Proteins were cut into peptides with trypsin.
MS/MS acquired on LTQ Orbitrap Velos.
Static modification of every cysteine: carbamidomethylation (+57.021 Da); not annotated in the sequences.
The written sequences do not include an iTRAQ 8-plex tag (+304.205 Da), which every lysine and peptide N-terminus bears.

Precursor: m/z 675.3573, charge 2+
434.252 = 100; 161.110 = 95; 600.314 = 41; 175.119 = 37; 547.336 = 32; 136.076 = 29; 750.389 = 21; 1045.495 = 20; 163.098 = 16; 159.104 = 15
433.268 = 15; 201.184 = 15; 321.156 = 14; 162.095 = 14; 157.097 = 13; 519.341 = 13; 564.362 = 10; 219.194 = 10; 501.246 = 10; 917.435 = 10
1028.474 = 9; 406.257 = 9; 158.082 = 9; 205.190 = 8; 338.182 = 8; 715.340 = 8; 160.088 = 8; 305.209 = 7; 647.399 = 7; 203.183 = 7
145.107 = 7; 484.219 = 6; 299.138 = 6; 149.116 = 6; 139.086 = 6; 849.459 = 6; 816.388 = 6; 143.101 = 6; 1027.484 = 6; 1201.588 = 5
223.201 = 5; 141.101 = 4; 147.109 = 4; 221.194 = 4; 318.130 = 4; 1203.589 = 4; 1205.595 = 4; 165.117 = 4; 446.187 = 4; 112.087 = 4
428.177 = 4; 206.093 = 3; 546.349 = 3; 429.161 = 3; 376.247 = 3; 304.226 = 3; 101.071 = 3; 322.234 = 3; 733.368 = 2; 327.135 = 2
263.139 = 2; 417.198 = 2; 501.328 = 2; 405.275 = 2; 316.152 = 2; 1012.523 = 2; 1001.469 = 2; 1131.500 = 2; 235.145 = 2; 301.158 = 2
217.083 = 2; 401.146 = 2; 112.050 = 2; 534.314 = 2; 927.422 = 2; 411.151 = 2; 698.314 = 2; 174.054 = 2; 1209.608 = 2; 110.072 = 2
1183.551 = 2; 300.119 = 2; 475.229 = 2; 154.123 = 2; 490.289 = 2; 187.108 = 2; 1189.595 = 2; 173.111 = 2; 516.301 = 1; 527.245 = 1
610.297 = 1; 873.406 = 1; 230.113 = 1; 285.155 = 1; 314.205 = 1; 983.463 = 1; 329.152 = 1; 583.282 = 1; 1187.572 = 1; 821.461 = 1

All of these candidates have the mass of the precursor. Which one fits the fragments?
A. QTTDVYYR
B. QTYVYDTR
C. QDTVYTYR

Answer: A
Ion matches (b and y): 12 for A, 5 for B and 5 for C.

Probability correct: 99%
Identified fragments:
175.12  y1 +R
338.18  y2 +Y
501.25  y3 +Y
600.31  y4 +V
715.34  y5 +D
816.39  y6 +T
917.44  y7 +T
433.27  b1 +Q
534.31  b2 +T
750.39  b4 +TD
849.46  b5 +V
1012.52  b6 +Y
321.16  y2-NH3
484.22  y3-NH3
583.28  y4-NH3
698.31  y5-NH3
733.37  b4-NH3
405.28  a1
821.46  a5
300.12  internal TTD-H2O
316.15  internal TDV
318.13  internal TTD
417.20  internal TTDV
101.07  imm Q
112.09  imm R-NH3
136.08  imm Y